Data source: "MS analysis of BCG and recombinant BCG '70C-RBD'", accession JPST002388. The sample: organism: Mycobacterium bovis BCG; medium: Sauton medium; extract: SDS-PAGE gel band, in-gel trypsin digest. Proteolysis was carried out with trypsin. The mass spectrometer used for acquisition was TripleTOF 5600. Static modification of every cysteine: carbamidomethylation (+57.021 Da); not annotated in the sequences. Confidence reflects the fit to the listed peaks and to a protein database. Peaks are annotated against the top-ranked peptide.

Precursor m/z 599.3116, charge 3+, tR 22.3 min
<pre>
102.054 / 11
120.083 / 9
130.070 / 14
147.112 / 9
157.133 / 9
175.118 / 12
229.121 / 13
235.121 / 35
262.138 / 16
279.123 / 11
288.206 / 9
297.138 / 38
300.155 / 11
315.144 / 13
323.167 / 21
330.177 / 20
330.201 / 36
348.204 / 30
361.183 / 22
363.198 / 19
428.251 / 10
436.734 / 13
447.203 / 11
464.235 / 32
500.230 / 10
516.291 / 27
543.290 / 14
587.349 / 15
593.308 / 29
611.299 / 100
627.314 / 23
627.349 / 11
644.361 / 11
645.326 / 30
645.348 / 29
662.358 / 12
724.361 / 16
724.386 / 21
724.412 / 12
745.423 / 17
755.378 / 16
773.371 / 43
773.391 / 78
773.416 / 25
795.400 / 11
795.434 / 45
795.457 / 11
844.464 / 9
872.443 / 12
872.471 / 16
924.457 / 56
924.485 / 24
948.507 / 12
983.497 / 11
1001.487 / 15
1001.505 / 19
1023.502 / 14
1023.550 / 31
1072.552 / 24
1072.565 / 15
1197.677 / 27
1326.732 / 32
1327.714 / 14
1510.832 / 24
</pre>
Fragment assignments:
* 611.299 = y5
* 773.391 = b7
* 924.457 = y8
* 795.434 = y7
* 235.121 = b2
* 464.235 = y4
* 1023.550 = y9
* 348.204 = b3
* 645.326 = b6
* 593.308 = b11^2
* 516.291 = b5
* 1072.552 = b10
* 627.314 = b6-H2O
* 724.386 = y6
* 323.167 = b6^2
* 1001.505 = b9
* 872.471 = b8
* 262.138 = y2
* 755.378 = b7-H2O
* 436.734 = b8^2
* 447.203 = y4-NH3
* 102.054 = imm E
* 300.155 = internal-VEA
* 983.497 = b9-H2O
* 844.464 = a8
* 147.112 = y1
* 120.083 = imm F
Assignment: HPLPAEQVEAIFTTDK
Probability correct: 99%
Not ruled out: none in contention
PTMs: none; Calculated monoisotopic mass: 1794.9152 Da; Precursor error: -1.2 ppm; Backbone bonds with an ion: 12 of 15; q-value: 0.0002; Neutral mass: 1794.913 Da; Stretches of unproven order: H1-P2, P4-A5